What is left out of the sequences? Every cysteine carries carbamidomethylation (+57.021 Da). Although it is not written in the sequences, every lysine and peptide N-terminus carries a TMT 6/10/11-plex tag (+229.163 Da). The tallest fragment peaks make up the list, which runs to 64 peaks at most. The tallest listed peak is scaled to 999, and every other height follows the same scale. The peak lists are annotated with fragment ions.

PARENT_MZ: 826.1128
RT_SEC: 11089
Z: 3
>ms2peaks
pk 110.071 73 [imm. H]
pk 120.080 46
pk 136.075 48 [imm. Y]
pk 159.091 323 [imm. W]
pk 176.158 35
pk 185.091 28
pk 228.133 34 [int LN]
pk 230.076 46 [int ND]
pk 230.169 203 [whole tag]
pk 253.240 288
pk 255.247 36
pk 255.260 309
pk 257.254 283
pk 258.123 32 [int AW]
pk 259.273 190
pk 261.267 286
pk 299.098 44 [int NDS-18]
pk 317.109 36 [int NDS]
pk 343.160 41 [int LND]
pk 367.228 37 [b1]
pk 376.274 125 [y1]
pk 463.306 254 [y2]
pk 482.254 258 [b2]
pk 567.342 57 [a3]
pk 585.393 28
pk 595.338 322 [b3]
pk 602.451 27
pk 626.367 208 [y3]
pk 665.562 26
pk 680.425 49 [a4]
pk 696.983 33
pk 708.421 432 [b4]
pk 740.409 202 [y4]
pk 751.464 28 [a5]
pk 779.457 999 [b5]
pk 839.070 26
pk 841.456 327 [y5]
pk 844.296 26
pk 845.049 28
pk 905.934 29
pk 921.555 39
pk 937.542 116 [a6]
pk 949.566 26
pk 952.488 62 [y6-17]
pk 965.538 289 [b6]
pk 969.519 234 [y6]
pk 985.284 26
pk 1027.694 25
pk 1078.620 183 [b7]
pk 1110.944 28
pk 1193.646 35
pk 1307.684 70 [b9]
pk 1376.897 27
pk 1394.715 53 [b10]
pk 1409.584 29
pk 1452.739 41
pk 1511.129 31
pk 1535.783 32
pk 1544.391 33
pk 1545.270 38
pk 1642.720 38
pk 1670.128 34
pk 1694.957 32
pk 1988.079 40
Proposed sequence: HDILAWLNDSIQTNYSK
Conf.: 99%
Lower-ranked matches: none
Mods: only the fixed ones; Explained intensity: 69%; Species: Mytilus galloprovincialis; Residues whose order the peaks leave open: N8-D9

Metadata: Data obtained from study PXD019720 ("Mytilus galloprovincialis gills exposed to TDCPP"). This sample is of Mytilus galloprovincialis origin. Experimental condition: run type: fraction series; material: gills; mixed conditions: control, solvent control (acetone) and TDCPP 10 µg/L at 7 and 28 days; extract: high pH reversed-phase peptide fraction; fraction: fraction 7. Proteolytic enzyme: trypsin. The data come from LTQ Orbitrap Elite.